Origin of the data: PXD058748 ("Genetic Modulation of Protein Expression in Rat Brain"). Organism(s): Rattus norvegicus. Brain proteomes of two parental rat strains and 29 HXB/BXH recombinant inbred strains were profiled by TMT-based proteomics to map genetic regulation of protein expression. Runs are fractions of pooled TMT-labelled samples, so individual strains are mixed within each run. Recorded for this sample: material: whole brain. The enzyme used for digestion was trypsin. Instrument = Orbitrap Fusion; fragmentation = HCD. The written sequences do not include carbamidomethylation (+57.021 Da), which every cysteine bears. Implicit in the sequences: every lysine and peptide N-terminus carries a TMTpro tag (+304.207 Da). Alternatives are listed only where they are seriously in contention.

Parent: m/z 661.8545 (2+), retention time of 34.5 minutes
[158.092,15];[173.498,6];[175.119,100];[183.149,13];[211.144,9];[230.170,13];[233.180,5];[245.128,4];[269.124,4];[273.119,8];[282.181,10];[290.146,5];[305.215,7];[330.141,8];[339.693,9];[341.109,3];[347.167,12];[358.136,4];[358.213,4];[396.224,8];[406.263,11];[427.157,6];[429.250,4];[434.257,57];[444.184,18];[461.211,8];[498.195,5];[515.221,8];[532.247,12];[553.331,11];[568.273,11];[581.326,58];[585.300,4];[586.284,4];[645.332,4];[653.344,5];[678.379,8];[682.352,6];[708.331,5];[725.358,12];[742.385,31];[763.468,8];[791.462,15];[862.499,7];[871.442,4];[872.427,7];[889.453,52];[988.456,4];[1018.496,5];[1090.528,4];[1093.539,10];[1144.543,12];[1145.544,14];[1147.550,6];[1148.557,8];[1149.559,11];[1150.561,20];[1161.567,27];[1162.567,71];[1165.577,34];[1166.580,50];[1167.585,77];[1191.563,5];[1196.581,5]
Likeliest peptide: EFPIANGDR
Probability: 99%
Elemental formula: C52[13C]7H92N14[15N]2O18
Theoretical neutral mass: 1321.6951 Da
Matched intensity: 56%
Backbone bonds with an ion: 8 of 8
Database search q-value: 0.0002
Protein: Carbonic anhydrase 2 (Ca2, P27139)
Organism: Rattus norvegicus
Residues the ladder does not order: none
Peak assignments:
| m/z | ion |
|---|---|
| 175.119 | y1 |
| 290.146 | y2 |
| 347.167 | y3 |
| 461.211 | y4 |
| 532.247 | y5 |
| 645.332 | y6 |
| 742.385 | y7 |
| 889.453 | y8 |
| 434.257 | b1 |
| 581.326 | b2 |
| 678.379 | b3 |
| 791.462 | b4 |
| 862.499 | b5 |
| 158.092 | y1-NH3 |
| 273.119 | y2-NH3 |
| 330.141 | y3-NH3 |
| 444.184 | y4-NH3 |
| 515.221 | y5-NH3 |
| 725.358 | y7-NH3 |
| 871.442 | y8-H2O |
| 872.427 | y8-NH3 |
| 406.263 | a1 |
| 553.331 | a2 |
| 763.468 | a4 |
| 653.344 | precursor-NH3++ |
| 183.149 | int(PI-CO) |
| 211.144 | int(PI) |
| 245.128 | int(FP) |
| 282.181 | int(PIA) |
| 358.136 | int(ANGD) |
| 358.213 | int(FPI) |
| 396.224 | int(PIAN) |
| 429.250 | int(FPIA) |
| 568.273 | int(PIANGD) |
| 305.215 | tag ion |